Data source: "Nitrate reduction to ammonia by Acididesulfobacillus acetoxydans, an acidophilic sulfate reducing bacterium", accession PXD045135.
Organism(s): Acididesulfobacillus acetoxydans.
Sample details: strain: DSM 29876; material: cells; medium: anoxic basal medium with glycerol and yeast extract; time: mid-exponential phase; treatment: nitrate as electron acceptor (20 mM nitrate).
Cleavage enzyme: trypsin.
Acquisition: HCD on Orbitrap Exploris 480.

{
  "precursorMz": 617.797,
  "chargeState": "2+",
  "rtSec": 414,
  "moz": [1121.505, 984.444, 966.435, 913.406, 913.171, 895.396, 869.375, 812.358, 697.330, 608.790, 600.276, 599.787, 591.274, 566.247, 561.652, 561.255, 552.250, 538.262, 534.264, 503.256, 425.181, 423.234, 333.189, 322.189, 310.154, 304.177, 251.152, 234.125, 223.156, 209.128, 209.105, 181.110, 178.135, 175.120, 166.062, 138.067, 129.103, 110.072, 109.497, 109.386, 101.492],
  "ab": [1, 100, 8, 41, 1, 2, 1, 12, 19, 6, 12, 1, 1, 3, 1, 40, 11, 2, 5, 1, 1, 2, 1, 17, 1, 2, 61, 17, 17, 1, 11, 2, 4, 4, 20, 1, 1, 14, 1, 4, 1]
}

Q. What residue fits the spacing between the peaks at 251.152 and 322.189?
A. Between the peaks lies a gap of 71.037, matching alanine (A), for which the residue mass is 71.037.

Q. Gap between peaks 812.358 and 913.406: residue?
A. The gap comes to 101.048. The residue that fits is threonine (T), residue mass 101.048.

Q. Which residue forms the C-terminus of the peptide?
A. Arginine, R.

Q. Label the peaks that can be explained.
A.
175.12,y_1+ +R
333.19,y_3+ +AS
534.26,y_5+ +SN
697.33,y_6+ +Y
812.36,y_7+ +D
913.41,y_8+ +T
984.44,y_9+ +A
1121.51,y_10+ +H
561.26,y_10++
251.15,b_2+ +LH
322.19,b_3+ +A
423.23,b_4+ +T
538.26,b_5+ +D
895.40,y_8-H2O+
966.44,y_9-H2O+
552.25,y_10-H2O++
304.18,b_3-H2O+
223.16,a_2+
608.79,parent-H2O++
181.11,internal HA-CO
209.11,internal HA
310.15,internal HAT
425.18,internal HATD
110.07,imm H

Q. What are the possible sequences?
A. LHATDYSNASR, 0.99

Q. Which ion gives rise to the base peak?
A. m/z 984.444 is labelled y_9+, which refers to the last 9 residues (ATDYSNASR), charge 1+.

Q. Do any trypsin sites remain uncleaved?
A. Zero missed sites.

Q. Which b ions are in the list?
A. b2, b3, b4 and b5.

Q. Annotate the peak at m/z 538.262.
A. The signal at m/z 538.262 corresponds to b_5+, namely the first 5 residues (LHATD), charge 1+.